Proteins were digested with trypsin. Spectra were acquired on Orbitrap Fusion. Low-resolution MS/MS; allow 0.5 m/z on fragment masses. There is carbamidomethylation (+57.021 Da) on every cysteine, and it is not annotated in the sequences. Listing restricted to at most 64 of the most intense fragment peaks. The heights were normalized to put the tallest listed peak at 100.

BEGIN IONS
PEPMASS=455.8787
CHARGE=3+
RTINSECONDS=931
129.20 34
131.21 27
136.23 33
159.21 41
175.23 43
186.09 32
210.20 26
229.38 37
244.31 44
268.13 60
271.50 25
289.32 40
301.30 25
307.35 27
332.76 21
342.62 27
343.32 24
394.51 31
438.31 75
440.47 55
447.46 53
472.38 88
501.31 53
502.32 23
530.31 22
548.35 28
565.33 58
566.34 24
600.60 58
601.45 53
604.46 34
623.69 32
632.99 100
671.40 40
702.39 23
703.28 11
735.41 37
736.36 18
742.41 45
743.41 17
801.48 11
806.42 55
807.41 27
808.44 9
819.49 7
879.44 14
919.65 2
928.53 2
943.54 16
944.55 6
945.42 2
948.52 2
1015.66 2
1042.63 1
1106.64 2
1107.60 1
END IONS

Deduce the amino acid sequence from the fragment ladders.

With m/z 455.8787 and charge 3+, the precursor has a neutral mass of 1364.614 Da.

We read the y series from the C-terminus, starting from water plus a proton (19.018):
y1 175.23: +156.21 = R
y2 289.32: +114.09 = N
y4 565.33: +276.01 = a gap, perhaps E + F, or E + M(+15.99), or L/I + Y
y6 735.41: +170.08 = a gap, perhaps A + V, or G + L/I
y7 806.42: +71.01 = A
y8 943.54: +137.12 = H
y9 1106.64: +163.10 = Y
End of the y ladder to MH+: 258.98 = a gap, perhaps C(+57.02) + V, or K/Q + M

b-ion series, N-terminus onward, starting at 1.007 (a proton):
b2 159.21: +158.20 = a gap, perhaps A + S, or G + T
b ion 702.39: +543.18 = a stretch that the mass alone does not identify
b ion 801.48: +99.09 = V
b ion 948.52: +147.04 = a gap consistent with F, or M(+15.99)
Last b -> MH+ - H2O (whole peptide): 399.09 = a stretch that the mass alone does not identify

b 159.21 plus y 1106.64 differs from the neutral mass plus two protons by 100.78 = T
b 702.39 plus y 735.41 differs from the neutral mass plus two protons by 71.17 = A
b 948.52 plus y 289.32 differs from the neutral mass plus two protons by 128.79 = E

The steps fix <158.20>TYHAAV<147.04>ENR, where a mass stands for residues that they leave open.

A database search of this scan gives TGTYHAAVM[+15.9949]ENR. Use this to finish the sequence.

158.20: TG, 158.069 by calculation
147.04: M[+15.9949], 147.035 by calculation
Whole peptide: calculated 1364.614 Da, measured 1364.614.

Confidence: near certain, 99%
Identified fragments:
a2: 131.21
imm. Y: 136.23
b2: 159.21
y1: 175.23
y2: 289.32
b6-H2O^2+: 307.35
y5^2+: 332.76
y8^2+: 472.38
b10-H2O^2+: 530.31
y4-NH3: 548.35
y4: 565.33
y4 13C: 566.34
y10^2+: 604.46
y11^2+: 632.99
b7: 702.39
b7 13C: 703.28
y6: 735.41
y6 13C: 736.36
b8: 801.48
y7: 806.42
y7 13C: 807.41
y8: 943.54
y8 13C: 944.55
b9: 948.52
y9: 1106.64
y9 13C: 1107.60